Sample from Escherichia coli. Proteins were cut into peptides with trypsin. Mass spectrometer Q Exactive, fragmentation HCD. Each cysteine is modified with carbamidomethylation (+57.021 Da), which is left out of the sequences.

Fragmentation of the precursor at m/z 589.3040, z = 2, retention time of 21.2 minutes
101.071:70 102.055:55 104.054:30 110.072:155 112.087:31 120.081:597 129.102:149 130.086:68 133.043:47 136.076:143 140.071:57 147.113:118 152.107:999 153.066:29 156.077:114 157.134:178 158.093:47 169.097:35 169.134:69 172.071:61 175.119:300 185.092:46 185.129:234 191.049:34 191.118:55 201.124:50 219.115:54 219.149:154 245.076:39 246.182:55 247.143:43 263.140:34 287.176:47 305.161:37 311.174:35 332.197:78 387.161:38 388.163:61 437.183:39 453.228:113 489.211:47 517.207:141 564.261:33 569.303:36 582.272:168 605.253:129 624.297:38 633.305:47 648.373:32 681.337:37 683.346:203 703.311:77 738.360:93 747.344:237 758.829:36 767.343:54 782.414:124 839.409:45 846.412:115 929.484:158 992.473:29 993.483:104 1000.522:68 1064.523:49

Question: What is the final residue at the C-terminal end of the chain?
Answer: Arginine, i.e. R.

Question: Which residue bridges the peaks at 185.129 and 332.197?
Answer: Observed 147.068, residue mass 147.068, matched to phenylalanine (F).

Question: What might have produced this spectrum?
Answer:
1. IAFVNK[Crotonyl]M[Oxidation]DR | firm, 99%

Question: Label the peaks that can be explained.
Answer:
| m/z | ion |
|---|---|
| 104.054 | imm. M |
| 112.087 | imm. R-17 |
| 120.081 | imm. F |
| 157.134 | a2 |
| 158.093 | y1-17 |
| 175.119 | y1 |
| 185.129 | b2 |
| 332.197 | b3 |
| 437.183 | y3 |
| 569.303 | y4-64 |
| 633.305 | y4 |
| 683.346 | y5-64 |
| 747.344 | y5 |
| 782.414 | y6-64 |
| 846.412 | y6 |
| 929.484 | y7-64 |
| 993.483 | y7 |
| 1000.522 | y8-64 |
| 1064.523 | y8 |

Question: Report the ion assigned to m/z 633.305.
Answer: The ion y4 gives the peak at m/z 633.305; it corresponds to the last 4 residues (KMDR), charge 1+.

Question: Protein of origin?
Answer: Elongation factor G (fusA, P0A6N0), residues 138 to 146.

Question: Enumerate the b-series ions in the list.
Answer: b2 and b3.